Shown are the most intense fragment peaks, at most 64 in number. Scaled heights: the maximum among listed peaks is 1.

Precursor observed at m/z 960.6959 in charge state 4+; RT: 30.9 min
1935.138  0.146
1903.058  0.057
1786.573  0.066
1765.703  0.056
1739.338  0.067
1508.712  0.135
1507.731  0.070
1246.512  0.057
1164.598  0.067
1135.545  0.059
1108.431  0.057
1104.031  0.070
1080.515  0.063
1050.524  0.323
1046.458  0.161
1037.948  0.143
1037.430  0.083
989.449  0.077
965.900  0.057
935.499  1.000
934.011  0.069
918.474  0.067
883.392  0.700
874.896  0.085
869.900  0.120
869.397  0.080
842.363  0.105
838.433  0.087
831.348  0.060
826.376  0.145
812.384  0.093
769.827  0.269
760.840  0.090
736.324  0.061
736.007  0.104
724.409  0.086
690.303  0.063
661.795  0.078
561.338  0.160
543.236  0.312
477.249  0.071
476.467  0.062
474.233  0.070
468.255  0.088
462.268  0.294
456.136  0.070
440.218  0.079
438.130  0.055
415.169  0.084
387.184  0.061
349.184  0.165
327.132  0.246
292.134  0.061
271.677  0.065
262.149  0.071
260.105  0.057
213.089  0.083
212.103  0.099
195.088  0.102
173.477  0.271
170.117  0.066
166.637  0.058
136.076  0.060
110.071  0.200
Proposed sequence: HGGYQPSDEHK(hib)TDLNPDNLQGGDDLDPNYVLSSR
P(correct): 90%
PTMs: hydroxyisobutyrylation on K11
Calculated monoisotopic mass: 3838.7307 Da
Error: +6.2 ppm
Intensity explained: 68%
Backbone bonds with an ion: 19 of 33
Fragment assignments: imm. H = 110.071, imm. Y = 136.076, b(2) = 195.088, internal-NP = 212.103, internal-PD = 213.089, y(2) = 262.149, internal-NPD = 327.132, y(3) = 349.184, b(4) = 415.169, internal-DLNP = 440.218, y(4) = 462.268, y(8)^2 = 468.255, internal-PNYV = 474.233, b(5) = 543.236, y(5) = 561.338, b(11)^2 = 661.795, y(6) = 724.409, b(13)^2 = 769.827, b(14)^2 = 826.376, y(7) = 838.433, b(15)-NH3^2 = 874.896, b(15)^2 = 883.392, y(8)-NH3 = 918.474, y(8) = 935.499, b(17)^2 = 989.449, b(18)-H2O^2 = 1037.430, b(18)-NH3^2 = 1037.948, b(18)^2 = 1046.458, y(9) = 1050.524, b(10) = 1108.431, y(14) = 1507.731

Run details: Species: Mus musculus. The protease used was trypsin. Acquired on Q Exactive Plus with HCD.